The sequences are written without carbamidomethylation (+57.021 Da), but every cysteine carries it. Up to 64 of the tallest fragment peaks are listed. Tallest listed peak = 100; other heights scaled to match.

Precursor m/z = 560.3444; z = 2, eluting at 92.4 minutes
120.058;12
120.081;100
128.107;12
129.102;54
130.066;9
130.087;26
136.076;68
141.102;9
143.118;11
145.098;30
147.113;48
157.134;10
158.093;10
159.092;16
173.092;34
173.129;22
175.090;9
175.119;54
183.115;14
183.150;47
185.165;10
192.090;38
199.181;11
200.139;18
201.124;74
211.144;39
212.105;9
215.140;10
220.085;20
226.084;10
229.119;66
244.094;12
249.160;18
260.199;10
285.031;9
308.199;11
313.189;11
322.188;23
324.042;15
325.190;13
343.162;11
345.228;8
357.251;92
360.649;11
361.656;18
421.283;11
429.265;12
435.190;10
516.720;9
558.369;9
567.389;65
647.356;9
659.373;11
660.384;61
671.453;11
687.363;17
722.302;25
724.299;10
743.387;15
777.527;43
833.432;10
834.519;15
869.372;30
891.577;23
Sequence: VENPLPIPLK (confident)
Modifications: none | Molecular formula: C53H90N12O14 | Monoisotopic mass: 1118.6699 Da | Backbone bonds with an ion: 6 of 9 | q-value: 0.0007 | Observed mass: 1118.674 Da | Residues the ladder does not order: V1-E2, P4-L5, P6-I7
Peak labels:
  147.113 y(1)
  260.199 y(2)
  357.251 y(3)
  567.389 y(5)
  777.527 y(7)
  891.577 y(8)
  229.119 b(2)
  343.162 b(3)
  129.102 y(1)-H2O
  130.087 y(1)-NH3
  201.124 a(2)
  308.199 int. PLP
  325.190 int. NPL
  421.283 int. PLPI

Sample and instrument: The sample was sourced from Bombyx mori. Sample details: material: whole animal; time: pupa, day 3 post-pupation; stage: pupa. Proteins were subjected to digestion with trypsin. Instrument used: Orbitrap Exploris 480. Fragmentation used: HCD.